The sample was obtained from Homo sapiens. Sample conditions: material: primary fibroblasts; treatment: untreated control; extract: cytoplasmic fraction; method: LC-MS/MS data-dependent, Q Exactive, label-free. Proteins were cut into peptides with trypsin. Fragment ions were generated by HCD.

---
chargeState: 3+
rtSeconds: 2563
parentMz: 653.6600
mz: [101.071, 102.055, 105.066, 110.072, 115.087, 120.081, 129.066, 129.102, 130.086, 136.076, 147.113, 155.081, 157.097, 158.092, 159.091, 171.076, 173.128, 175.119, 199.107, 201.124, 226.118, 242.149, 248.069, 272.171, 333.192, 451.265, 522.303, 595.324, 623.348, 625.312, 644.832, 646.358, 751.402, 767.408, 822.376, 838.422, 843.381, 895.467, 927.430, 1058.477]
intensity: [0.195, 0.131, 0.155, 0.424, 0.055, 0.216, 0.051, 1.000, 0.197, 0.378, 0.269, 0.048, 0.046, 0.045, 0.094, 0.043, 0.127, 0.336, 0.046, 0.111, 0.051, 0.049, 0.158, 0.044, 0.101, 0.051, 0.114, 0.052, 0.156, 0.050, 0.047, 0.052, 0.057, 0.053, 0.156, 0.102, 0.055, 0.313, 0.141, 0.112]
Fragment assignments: 101.071 is immonium Q, 102.055 is immonium E, 110.072 is immonium H, 136.076 is immonium Y, 157.097 is a2, 158.092 is y1-17, 175.119 is y1, 451.265 is y3, 522.303 is y4, 623.348 is y5, 751.402 is y6, 822.376 is b8, 895.467 is y8
Likeliest peptide: SPNHGTVELQGSQTALYR selected as M+1, 50%; SPNHGTVELQ[Deamidated]GSQTALYR, 40%
The extra dalton could be deamidation or an isotope peak.
From protein: Plakophilin-4 (PKP4, Q99569) | Location: 427-444 | Species: Homo sapiens | Observed mass: 1957.958 Da (M+1 peak)